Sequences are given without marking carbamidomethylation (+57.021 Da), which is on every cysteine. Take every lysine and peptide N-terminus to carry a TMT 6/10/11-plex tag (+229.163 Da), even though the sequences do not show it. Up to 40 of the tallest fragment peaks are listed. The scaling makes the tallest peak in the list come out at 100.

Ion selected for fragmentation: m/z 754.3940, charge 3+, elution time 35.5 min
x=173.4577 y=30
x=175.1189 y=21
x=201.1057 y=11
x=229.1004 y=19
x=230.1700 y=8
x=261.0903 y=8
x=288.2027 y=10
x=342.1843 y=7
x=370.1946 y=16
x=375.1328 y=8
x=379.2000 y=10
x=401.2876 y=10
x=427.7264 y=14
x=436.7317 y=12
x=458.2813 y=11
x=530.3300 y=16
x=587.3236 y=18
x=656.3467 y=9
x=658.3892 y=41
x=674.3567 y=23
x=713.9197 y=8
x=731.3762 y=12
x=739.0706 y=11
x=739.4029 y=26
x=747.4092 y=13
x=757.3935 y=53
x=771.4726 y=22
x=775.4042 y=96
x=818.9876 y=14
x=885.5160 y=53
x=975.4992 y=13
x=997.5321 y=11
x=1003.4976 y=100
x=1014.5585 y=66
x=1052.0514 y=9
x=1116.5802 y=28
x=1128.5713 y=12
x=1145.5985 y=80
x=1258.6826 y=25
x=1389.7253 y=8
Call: EVESTPMIMENIQELIR [99%]
Precursor error: -2.0 ppm
Explained intensity: 83%
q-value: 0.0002
Protein match: Acrosin-binding protein (ACRBP, Q8NEB7)
Location: 274-290
Species: Homo sapiens
Measured neutral mass: 2260.160 Da
Marked peaks: 175.1189 (y1+); 288.2027 (y2+); 401.2876 (y3+); 530.3300 (y4+); 658.3892 (y5+); 771.4726 (y6+); 885.5160 (y7+); 1014.5585 (y8+); 1145.5985 (y9+); 1258.6826 (y10+); 1389.7253 (y11+); 458.2813 (b2+); 587.3236 (b3+); 674.3567 (b4+); 775.4042 (b5+); 1003.4976 (b7+); 1116.5802 (b8+); 997.5321 (y8-NH3+); 1128.5713 (y9-NH3+); 656.3467 (b4-H2O+); 757.3935 (b5-H2O+); 747.4092 (a5+); 975.4992 (a7+); 201.1057 (internal PM-CO); 229.1004 (internal PM); 261.0903 (internal ME); 342.1843 (internal PMI); 375.1328 (internal MEN); 230.1700 (whole tag)

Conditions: The sample was taken from Homo sapiens. The sample: material: sperm from semen; clinical group: normal. Proteins were subjected to digestion with trypsin. Run on Orbitrap Fusion, fragmented with HCD.